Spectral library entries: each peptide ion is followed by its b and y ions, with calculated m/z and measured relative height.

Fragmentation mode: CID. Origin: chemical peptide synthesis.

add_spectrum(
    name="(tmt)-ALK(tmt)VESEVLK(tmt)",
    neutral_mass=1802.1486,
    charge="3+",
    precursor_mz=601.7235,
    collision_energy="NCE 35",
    peak_mz=[188.642, 301.207, 359.239, 376.276, 386.278, 414.291, 435.812, 489.360, 500.334, 543.850, 588.428, 608.371, 657.905, 695.440, 714.447, 717.471, 751.982, 771.549, 804.503, 933.545, 999.660, 1032.614, 1215.735, 1314.803, 1427.887],
    y=[20, 130, 20, 310, 360, 110, 250, 539, 999, 330, 320, 799, 789, 260, 380, 110, 390, 30, 539, 150, 20, 110, 20, 20, 40],
    ion=["y(1) 2+", "b(1)", "y(4) 2+", "y(1)", "b(3) 2+", "b(2)", "b(4) 2+", "y(2)", "b(5) 2+", "b(6) 2+", "y(3)", "b(7) 2+", "b(8) 2+", "y(8) 2+", "b(9) 2+", "y(4)", "y(9) 2+", "b(3)", "y(5)", "y(6)", "b(5)", "y(7)", "b(7)", "b(8)", "b(9)"]
)

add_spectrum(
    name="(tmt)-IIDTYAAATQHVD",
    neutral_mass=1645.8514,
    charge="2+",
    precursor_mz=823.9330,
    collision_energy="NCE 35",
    peak_mz=[343.254, 370.172, 456.338, 488.230, 498.231, 571.365, 596.267, 599.278, 652.810, 670.315, 672.413, 707.880, 741.353, 757.414, 812.390, 835.476, 906.513, 975.453, 977.551, 1048.588, 1076.501, 1149.635, 1191.528, 1277.694, 1304.612],
    y=[40, 60, 20, 20, 20, 100, 20, 130, 50, 40, 50, 420, 80, 999, 60, 30, 80, 10, 90, 280, 60, 60, 10, 100, 30],
    ion=["b(1)", "y(3)", "b(2)", "y(9) 2+", "y(4)", "b(3)", "y(11) 2+", "y(5)", "y(12) 2+", "y(6)", "b(4)", "b(11) 2+", "y(7)", "b(12) 2+", "y(8)", "b(5)", "b(6)", "y(9)", "b(7)", "b(8)", "y(10)", "b(9)", "y(11)", "b(10)", "y(12)"]
)

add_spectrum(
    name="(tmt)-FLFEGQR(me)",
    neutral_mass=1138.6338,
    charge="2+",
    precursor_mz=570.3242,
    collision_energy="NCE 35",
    peak_mz=[189.135, 317.193, 374.215, 377.239, 490.323, 503.257, 637.391, 650.326, 763.410, 766.434, 823.455, 951.514],
    y=[130, 10, 619, 250, 330, 80, 310, 250, 420, 999, 200, 460],
    ion=["y(1)", "y(2)", "y(3)", "b(1)", "b(2)", "y(4)", "b(3)", "y(5)", "y(6)", "b(4)", "b(5)", "b(6)"]
)

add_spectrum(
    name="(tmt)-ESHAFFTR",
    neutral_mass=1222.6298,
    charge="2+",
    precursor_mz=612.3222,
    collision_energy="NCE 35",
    peak_mz=[175.119, 276.167, 327.674, 359.213, 389.703, 401.208, 423.235, 433.219, 446.245, 474.742, 525.266, 570.303, 583.304, 641.341, 654.341, 778.399, 801.409, 865.432, 948.478, 1049.525],
    y=[30, 20, 250, 180, 10, 240, 50, 20, 100, 110, 60, 999, 230, 130, 250, 140, 200, 340, 130, 90],
    ion=["y(1)", "y(2)", "b(4) 2+", "b(1)", "y(6) 2+", "b(5) 2+", "y(3)", "y(7) 2+", "b(2)", "b(6) 2+", "b(7) 2+", "y(4)", "b(3)", "y(5)", "b(4)", "y(6)", "b(5)", "y(7)", "b(6)", "b(7)"]
)

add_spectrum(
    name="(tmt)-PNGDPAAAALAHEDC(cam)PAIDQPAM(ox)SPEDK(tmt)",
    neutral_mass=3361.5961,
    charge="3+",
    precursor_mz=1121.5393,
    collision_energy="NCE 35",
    peak_mz=[376.276, 441.266, 491.303, 498.287, 613.314, 658.351, 710.367, 717.398, 722.873, 780.386, 781.404, 804.430, 822.411, 852.441, 860.402, 902.426, 908.928, 923.478, 944.446, 951.465, 994.516, 1000.989, 1022.503, 1058.502, 1092.991, 1107.600, 1122.531, 1171.058, 1178.637, 1185.051, 1206.576, 1247.614, 1256.088, 1280.094, 1315.696, 1323.610, 1362.641, 1375.652, 1436.658, 1444.738, 1461.676, 1475.725, 1494.171, 1546.762, 1559.765, 1643.815, 1719.796, 1803.845, 1918.872],
    y=[150, 10, 50, 50, 639, 60, 10, 190, 140, 320, 90, 170, 50, 70, 330, 20, 20, 70, 310, 50, 140, 300, 50, 999, 90, 90, 20, 20, 260, 30, 80, 160, 10, 70, 90, 50, 180, 260, 30, 20, 30, 50, 150, 20, 80, 110, 20, 50, 30],
    ion=["y(1)", "b(2)", "y(2)", "b(3)", "b(4)", "b(12) 2+", "b(5)", "y(4)", "b(13) 2+", "b(14) 2+", "b(6)", "y(5)", "y(13) 2+", "b(7)", "b(15) 2+", "y(14) 2+", "b(16) 2+", "b(8)", "b(17) 2+", "y(6)", "b(9)", "b(18) 2+", "y(7)", "b(19) 2+", "y(17) 2+", "b(10)", "b(20) 2+", "b(21) 2+", "b(11)", "y(19) 2+", "b(22) 2+", "y(9)", "y(21) 2+", "b(23) 2+", "b(12)", "b(24) 2+", "y(10)", "y(24) 2+", "b(26) 2+", "b(13)", "y(26) 2+", "y(11)", "b(27) 2+", "y(12)", "b(14)", "y(13)", "b(15)", "y(14)", "y(15)"]
)

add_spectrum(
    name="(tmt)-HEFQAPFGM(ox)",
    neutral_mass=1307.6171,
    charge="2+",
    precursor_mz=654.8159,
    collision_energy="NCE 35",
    peak_mz=[223.075, 367.229, 370.143, 386.203, 421.722, 467.196, 470.248, 496.272, 538.233, 543.782, 572.293, 643.340, 771.399, 813.360, 842.436, 939.489, 1086.557, 1143.578],
    y=[50, 20, 20, 20, 70, 739, 60, 50, 160, 130, 280, 60, 220, 20, 999, 20, 80, 50],
    ion=["y(2)", "b(1)", "y(3)", "b(4) 2+", "b(5) 2+", "y(4)", "b(6) 2+", "b(2)", "y(5)", "b(7) 2+", "b(8) 2+", "b(3)", "b(4)", "y(7)", "b(5)", "b(6)", "b(7)", "b(8)"]
)